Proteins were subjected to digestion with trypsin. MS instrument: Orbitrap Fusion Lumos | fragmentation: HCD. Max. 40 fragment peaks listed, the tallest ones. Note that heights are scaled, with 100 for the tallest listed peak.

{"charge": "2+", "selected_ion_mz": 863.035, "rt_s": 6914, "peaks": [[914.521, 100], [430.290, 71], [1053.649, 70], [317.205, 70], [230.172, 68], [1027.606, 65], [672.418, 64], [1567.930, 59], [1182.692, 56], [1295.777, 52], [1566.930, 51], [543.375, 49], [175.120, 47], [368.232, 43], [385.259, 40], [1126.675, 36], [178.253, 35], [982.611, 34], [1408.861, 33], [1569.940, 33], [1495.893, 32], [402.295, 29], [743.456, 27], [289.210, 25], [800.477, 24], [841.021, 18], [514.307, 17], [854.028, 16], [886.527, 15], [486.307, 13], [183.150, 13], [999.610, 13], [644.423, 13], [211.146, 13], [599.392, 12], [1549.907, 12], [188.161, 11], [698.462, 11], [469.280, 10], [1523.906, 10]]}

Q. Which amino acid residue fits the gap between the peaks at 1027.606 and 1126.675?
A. gap=99.069; residue=valine (V); residue mass=99.068

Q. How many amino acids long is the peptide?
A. Peptide length = 14 residues.

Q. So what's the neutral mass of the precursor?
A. Applying (m/z − 1.00728) × 2 yields 1724.055 Da.

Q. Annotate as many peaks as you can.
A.
175.120	y(1)
183.150	internal PL-CO
211.146	internal PL
230.172	cleaved tag
289.210	a(1)
317.205	b(1)
368.232	y(3)-NH3
385.259	y(3)
402.295	a(2)
430.290	b(2)
469.280	y(4)-NH3
486.307	y(4)
543.375	b(3)
599.392	y(5)
644.423	a(4)
672.418	b(4)
698.462	y(6)
743.456	b(5)
800.477	b(6)
854.028	precursor-H2O++
886.527	a(7)
914.521	b(7)
982.611	y(9)
999.610	a(8)
1027.606	b(8)
1053.649	y(10)
1126.675	b(9)
1182.692	y(11)
1295.777	y(12)
1408.861	y(13)

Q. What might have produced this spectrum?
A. (tmt)-SLLEAGNLVLTPLR, 0.99

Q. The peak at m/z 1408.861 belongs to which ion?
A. m/z 1408.861 represents y(13), namely the last 13 residues (LLEAGNLVLTPLR), charge 1+.

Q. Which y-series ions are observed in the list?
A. y1, y3, y4, y5, y6, y9, y10, y11, y12 and y13.